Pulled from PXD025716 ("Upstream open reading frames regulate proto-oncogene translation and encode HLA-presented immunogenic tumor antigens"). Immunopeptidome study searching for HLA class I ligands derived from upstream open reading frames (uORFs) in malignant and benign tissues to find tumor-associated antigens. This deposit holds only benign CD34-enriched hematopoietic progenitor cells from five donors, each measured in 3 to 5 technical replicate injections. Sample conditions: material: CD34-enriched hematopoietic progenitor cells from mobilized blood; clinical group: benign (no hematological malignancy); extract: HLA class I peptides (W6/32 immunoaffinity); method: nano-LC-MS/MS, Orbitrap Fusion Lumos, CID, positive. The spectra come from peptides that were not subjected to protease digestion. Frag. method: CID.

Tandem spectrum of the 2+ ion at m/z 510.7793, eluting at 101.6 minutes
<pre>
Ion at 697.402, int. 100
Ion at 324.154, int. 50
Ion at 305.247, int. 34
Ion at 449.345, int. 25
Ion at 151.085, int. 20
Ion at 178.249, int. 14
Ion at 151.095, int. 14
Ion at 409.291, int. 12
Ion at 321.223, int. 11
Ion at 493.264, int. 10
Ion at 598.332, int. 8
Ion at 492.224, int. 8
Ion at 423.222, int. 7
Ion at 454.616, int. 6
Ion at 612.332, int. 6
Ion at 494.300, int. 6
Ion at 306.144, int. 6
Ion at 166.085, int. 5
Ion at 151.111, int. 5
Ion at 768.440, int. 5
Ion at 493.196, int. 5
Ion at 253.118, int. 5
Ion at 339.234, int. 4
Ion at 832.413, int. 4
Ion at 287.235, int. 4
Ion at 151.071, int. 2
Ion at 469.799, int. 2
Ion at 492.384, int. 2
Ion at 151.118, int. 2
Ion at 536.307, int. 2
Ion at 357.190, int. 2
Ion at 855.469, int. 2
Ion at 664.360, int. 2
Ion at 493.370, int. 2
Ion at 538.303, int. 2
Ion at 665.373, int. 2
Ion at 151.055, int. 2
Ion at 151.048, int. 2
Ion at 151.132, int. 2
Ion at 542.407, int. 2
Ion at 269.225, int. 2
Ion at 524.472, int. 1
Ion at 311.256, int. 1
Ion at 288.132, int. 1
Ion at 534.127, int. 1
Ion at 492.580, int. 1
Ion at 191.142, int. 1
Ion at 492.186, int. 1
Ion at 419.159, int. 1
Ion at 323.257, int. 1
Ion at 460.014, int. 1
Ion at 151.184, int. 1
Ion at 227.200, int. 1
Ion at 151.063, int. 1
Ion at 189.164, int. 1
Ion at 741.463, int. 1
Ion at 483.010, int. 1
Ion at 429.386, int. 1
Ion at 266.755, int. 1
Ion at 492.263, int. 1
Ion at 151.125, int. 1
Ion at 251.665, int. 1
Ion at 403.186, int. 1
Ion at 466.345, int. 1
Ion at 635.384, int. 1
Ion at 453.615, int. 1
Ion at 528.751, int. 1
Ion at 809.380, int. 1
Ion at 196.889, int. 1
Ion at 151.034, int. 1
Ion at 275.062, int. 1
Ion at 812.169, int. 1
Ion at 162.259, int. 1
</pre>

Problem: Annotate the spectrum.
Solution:
166.085  y(1) +F
253.118  y(2) +S
324.154  y(3) +A
423.222  y(4) +V
536.307  y(5) +L
664.360  y(6) +Q
357.190  b(3) +AVW
598.332  b(5) +QL
697.402  b(6) +V
768.440  b(7) +A
855.469  b(8) +S
306.144  y(3)-H2O

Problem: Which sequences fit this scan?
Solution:
1. AVWQLVASF (confident)

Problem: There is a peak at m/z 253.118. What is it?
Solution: m/z 253.118 is due to y(2), that is, the last 2 residues (SF), charge 1+.

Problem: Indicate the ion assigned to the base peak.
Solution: That's b(6) at m/z 697.402, in other words the first 6 residues (AVWQLV), charge 1+.

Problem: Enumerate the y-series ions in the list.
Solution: y1, y2, y3, y4, y5 and y6.